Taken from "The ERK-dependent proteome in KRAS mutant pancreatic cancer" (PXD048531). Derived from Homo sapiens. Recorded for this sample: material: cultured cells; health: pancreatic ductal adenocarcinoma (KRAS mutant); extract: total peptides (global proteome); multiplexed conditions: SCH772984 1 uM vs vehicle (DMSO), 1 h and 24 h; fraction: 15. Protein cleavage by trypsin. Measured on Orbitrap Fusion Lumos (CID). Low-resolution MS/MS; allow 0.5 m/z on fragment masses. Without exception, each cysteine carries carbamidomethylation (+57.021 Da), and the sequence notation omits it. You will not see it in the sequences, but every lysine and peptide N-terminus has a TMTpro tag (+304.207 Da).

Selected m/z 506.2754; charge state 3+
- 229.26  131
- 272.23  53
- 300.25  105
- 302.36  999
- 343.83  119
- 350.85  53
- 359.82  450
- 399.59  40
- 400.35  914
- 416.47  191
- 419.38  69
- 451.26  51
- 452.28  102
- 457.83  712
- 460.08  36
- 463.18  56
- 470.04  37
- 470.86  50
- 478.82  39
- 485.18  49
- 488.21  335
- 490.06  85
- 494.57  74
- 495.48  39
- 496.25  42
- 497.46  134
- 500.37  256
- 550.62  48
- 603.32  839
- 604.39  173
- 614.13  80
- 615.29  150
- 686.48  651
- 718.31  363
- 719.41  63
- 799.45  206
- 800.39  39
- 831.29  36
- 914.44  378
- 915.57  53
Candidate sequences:
1) FYALDPSFPR (confidence 99%)
Precursor mass error: -0.2 ppm
Matched intensity: 88%
Backbone bonds with an ion: 7 of 9
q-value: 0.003
Protein match: RNA cytosine C(5)-methyltransferase NSUN2 (NSUN2, Q08J23)
Location: 536-545
Species: Homo sapiens
Precursor neutral mass: 1515.804 Da
Assignments: y2 (272.23), y3 (419.38), y5 (603.32), y5(2+) (302.36), y6 (718.31), y6(2+) (359.82), y7 (831.29), y7(2+) (416.47), b1 (452.28), b2 (615.29), b3 (686.48), b3(2+) (343.83), b4 (799.45), b4(2+) (400.35), b5 (914.44), b5(2+) (457.83), y4-H2O (488.21), y6-H2O(2+) (350.85), b6-H2O(2+) (497.46), parent-H2O(3+) (500.37), y5 M+1 (604.39), y6 M+1 (719.41), b4 M+1 (800.39), b5 M+1 (915.57)